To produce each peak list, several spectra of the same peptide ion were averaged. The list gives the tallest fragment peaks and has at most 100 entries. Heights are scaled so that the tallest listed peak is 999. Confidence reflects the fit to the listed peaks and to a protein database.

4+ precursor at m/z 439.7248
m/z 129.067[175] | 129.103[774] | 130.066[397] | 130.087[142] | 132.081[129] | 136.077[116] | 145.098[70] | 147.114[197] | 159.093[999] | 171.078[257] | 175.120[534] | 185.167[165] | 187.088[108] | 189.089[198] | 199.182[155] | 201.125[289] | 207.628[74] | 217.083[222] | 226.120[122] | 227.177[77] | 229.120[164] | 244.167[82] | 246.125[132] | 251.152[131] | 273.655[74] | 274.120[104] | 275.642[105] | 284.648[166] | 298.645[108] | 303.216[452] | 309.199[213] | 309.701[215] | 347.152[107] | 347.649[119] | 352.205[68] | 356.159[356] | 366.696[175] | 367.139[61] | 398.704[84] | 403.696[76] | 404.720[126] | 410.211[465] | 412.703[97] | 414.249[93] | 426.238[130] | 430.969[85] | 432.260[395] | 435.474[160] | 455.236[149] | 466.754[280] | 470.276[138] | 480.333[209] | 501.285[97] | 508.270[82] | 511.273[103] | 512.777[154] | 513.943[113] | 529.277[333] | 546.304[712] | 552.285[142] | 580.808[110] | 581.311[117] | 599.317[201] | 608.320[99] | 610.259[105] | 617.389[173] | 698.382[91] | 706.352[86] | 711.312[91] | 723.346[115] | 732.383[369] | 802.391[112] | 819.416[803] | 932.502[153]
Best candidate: TDKNHDLLSWNEKR
Conf.: 99%
Calculated mass: 1754.8700 Da
Bonds covered: 11 of 13
Fragment annotation:
ion	m/z
immonium W	159.093
y1	175.120
a2	189.089
LL-CO internal	199.182
LS internal	201.125
y3-H2O²⁺	207.628
b2	217.083
LL internal	227.177
DL internal	229.120
SW-CO internal	246.125
y4²⁺	273.655
SW internal	274.120
b5²⁺	298.645
y2	303.216
b6-H2O²⁺	347.152
b6-NH3²⁺	347.649
b6²⁺	356.159
y5²⁺	366.696
NHD internal	367.139
b7-H2O²⁺	403.696
y6²⁺	410.211
b7²⁺	412.703
y3-H2O	414.249
y3	432.260
p-NH3⁴⁺	435.474
y7²⁺	466.754
y12³⁺	513.943
y4-NH3	529.277
y4	546.304
y13³⁺	552.285
y9²⁺	580.808
y9²⁺ isotope	581.311
b6	711.312
y5	732.383
y6-NH3	802.391
y6	819.416
y7	932.502

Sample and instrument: The specimen is from Escherichia coli. The technique used to fragment the peptides was HCD.